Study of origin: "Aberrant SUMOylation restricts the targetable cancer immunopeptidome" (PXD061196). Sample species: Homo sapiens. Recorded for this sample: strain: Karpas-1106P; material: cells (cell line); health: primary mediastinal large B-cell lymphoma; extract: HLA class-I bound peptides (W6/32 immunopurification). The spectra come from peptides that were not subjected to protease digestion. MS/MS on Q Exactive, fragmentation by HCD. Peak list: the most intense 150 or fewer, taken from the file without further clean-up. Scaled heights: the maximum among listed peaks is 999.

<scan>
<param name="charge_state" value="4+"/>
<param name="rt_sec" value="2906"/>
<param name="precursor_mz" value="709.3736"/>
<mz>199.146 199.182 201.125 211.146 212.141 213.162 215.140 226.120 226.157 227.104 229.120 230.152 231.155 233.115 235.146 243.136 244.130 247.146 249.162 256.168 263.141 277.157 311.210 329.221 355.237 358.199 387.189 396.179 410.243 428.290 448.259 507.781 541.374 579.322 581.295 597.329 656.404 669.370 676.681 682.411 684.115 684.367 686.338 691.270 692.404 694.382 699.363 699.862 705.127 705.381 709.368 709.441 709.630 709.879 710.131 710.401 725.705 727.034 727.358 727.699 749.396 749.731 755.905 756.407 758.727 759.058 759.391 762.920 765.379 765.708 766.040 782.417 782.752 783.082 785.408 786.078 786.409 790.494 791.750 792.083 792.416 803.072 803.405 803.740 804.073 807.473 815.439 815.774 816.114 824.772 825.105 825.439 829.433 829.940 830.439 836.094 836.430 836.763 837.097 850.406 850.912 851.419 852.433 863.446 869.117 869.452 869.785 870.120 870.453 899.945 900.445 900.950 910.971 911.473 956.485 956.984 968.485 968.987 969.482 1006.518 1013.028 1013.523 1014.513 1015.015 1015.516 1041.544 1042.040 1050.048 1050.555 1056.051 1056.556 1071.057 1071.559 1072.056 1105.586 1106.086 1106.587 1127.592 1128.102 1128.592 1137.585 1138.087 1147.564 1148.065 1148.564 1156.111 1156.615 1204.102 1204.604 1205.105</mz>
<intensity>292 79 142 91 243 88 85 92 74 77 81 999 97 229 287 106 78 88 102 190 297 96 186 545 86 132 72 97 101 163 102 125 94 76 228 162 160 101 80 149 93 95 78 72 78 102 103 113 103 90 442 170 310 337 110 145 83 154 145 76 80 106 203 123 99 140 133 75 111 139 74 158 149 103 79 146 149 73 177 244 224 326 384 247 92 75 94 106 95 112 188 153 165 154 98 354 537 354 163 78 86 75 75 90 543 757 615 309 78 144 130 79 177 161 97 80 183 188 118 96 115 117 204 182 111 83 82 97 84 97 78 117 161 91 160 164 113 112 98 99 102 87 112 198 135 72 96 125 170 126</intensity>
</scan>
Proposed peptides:
- TKVVLDDKDYFLFRDGDILGKYVD, 99%
Mods: none | Chemical formula: C131H200N30O40 | Share of listed intensity explained: 59% | Backbone bonds with an ion: 17 of 23 | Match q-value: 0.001 | Neutral mass: 2833.465 Da
Peak annotations: b2 at 230.152 | y22+++ M+1 at 869.452 | y22+++ M+2 at 869.785 | b3 at 329.221 | y22+++ at 869.117 | y21+++ M+1 at 836.430 | y20+++ M+1 at 803.405 | y21+++ M+2 at 836.763 | y21+++ at 836.094 | y20+++ at 803.072 | y22+++ M+3 at 870.120 | int YV at 263.141 | int VV at 199.146 | int YV-CO at 235.146 | y20+++ M+2 at 803.740 | b2-H2O at 212.141 | y2 at 233.115 | y5 at 581.295 | b17++ at 1014.513 | y13++ at 755.905 | y19++ M+1 at 1148.065 | y16++ M+1 at 968.987 | b3-H2O at 311.210 | y16++ at 968.485 | b17++ M+1 at 1015.015 | y15++ at 910.971 | y20++ M+1 at 1204.604 | y14++ at 829.433 | y21+++ M+3 at 837.097 | b4 at 428.290 | b18++ M+1 at 1071.559 | y15++ M+1 at 911.473 | b6 at 656.404 | y18+++ at 727.034 | y14++ M+1 at 829.940 | int LD-CO at 201.125 | y19+++ M+1 at 765.708 | y19++ M+2 at 1148.564 | y20++ M+2 at 1205.105 | y20++ at 1204.102 | b9++ at 507.781 | y13++ M+1 at 756.407 | y16++ M+2 at 969.482 | b18++ at 1071.057 | y12++ M+1 at 699.862 | b19++ at 1127.592 | y19++ at 1147.564 | y19+++ at 765.379 | b17++ M+2 at 1015.516 | y12++ at 699.363 | int GKYV at 448.259 | y6 at 694.382 | y14++ M+2 at 830.439 | b19++ M+1 at 1128.102 | b2 M+1 at 231.155 | y3 at 396.179 | b20++ M+1 at 1156.615 | y23++++ M+1 at 684.367 | b5 at 541.374 | y23++++ at 684.115 | y20+++ M+3 at 804.073 | b18++ M+2 at 1072.056 | int VL at 213.162 | int LD at 229.120 | b17+++ at 676.681 | int DK at 244.130 | y7 at 807.473 | y19+++ M+2 at 766.040 | b20++ at 1156.111